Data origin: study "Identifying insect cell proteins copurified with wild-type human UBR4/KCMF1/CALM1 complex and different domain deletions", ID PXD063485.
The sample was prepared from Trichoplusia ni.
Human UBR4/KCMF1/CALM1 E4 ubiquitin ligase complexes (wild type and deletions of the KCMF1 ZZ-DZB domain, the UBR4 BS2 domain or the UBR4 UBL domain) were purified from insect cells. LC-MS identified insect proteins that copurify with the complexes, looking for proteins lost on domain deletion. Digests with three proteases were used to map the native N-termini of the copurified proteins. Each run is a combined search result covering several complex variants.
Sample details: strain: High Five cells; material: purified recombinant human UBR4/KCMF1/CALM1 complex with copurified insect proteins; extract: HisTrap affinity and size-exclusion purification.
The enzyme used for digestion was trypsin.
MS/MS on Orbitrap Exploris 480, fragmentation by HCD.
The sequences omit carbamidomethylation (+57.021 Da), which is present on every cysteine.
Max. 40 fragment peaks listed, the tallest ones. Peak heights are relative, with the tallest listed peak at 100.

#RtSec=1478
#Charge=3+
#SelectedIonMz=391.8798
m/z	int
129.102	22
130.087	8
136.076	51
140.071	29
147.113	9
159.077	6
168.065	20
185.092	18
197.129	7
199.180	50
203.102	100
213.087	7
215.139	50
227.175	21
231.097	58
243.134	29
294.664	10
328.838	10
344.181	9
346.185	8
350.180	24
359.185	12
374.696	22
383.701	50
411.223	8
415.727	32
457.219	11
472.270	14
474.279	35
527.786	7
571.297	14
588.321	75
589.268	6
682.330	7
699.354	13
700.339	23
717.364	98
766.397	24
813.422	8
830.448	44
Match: TEILENGGRGK - 0.99
Mass error: +2.2 ppm; Bonds covered: 6 of 10; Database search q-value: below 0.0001; Protein: FACT complex subunit (LOC113504542, A0A7E5WQQ8); Observed mass: 1172.618 Da; Order not fixed by the main ion series: T1-E2, G7-G10
Marked peaks: 129.102 [y1-H2O], 130.087 [y1-NH3], 147.113 [y1], 199.180 [internal IL-CO], 203.102 [a2], 213.087 [b2-H2O], 215.139 [internal EI-CO], 227.175 [internal IL], 231.097 [b2], 243.134 [internal EI], 294.664 [y6++], 344.181 [b3], 350.180 [y7-H2O++], 359.185 [y7++], 415.727 [y8++], 472.270 [y9++], 474.279 [y5], 527.786 [y10-H2O++], 571.297 [y6-NH3], 588.321 [y6], 699.354 [y7-H2O], 717.364 [y7], 813.422 [y8-NH3], 830.448 [y8]